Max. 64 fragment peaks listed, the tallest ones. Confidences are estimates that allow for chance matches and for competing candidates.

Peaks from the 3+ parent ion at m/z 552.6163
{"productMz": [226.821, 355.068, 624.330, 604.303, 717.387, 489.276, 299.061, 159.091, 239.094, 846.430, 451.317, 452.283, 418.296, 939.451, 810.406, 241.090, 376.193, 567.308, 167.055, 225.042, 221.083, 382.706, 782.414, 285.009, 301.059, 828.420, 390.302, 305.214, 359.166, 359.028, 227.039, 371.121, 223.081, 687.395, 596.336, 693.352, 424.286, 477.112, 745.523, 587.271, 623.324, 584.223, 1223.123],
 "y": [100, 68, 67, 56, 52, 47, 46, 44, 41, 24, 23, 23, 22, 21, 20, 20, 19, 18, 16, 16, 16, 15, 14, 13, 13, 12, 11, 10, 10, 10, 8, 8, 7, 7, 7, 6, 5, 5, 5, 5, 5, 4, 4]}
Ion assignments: imm W = 159.091, whole tag = 305.214, y3-NH3+ = 359.166, y3+ = 376.193, a1+ = 424.286, b1+ = 452.283, y4+ = 489.276, b2+ = 567.308, y5-NH3+ = 587.271, a3+ = 596.336, y5+ = 604.303, b3+ = 624.330, y6+ = 717.387, a4+ = 782.414, b4+ = 810.406, y7-H2O+ = 828.420, y7+ = 846.430, b5+ = 939.451
Call: (+304.21)-FN(+0.98)GWELDINSR - 99%
Mods: a TMTpro tag on the N-terminus and deamidation on N2
Chemical formula: C68[13C]7H111N17[15N]2O23
Calculated monoisotopic mass: 1654.8276 Da
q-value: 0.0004
Neutral mass: 1654.827 Da
Residues the ladder does not order: N9-R11

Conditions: The proteins underwent trypsin digestion. Instrument for these spectra: Orbitrap Fusion Lumos.